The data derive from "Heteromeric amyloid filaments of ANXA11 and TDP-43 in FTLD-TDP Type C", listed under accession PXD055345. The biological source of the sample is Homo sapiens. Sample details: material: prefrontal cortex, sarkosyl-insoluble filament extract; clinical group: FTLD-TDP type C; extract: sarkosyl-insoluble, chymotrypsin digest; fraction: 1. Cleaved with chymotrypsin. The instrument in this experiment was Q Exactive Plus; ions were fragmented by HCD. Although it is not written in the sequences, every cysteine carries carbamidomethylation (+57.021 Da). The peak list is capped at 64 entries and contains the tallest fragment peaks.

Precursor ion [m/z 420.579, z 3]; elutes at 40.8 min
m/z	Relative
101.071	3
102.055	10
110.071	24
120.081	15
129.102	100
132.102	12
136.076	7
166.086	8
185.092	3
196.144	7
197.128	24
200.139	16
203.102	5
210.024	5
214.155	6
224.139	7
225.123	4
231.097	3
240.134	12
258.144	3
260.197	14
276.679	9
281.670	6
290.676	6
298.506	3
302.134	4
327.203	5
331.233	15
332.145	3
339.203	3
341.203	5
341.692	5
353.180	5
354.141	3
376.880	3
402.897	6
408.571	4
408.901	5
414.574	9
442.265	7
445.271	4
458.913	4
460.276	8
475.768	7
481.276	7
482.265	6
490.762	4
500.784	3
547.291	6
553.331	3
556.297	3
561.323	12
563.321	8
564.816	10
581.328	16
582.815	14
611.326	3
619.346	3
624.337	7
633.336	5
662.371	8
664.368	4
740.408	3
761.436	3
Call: QLEKVTTEAKL, 0.99
Mods: none | Calculated mass: 1258.7133 Da | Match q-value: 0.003 | Observed mass: 1258.715 Da
Explained peaks:
mz,ion
132.102,y1 +L
260.197,y2 +K
331.233,y3 +A
460.276,y4 +E
561.323,y5 +T
662.371,y6 +T
761.436,y7 +V
445.271,y8^2 +K
564.816,b10^2
442.265,y4-H2O
500.784,y9-H2O^2
224.139,b2-H2O
225.123,b2-NH3
353.180,b3-H2O
481.276,b4-H2O
482.265,b4-NH3
581.328,b5-NH3
290.676,b5-H2O^2
341.203,b6-H2O^2
341.692,b6-NH3^2
556.297,b10-NH3^2
101.071,a1
214.155,a2
414.574,precursor-H2O^3
302.134,internal-TEA
332.145,internal-TTE
102.055,immonium E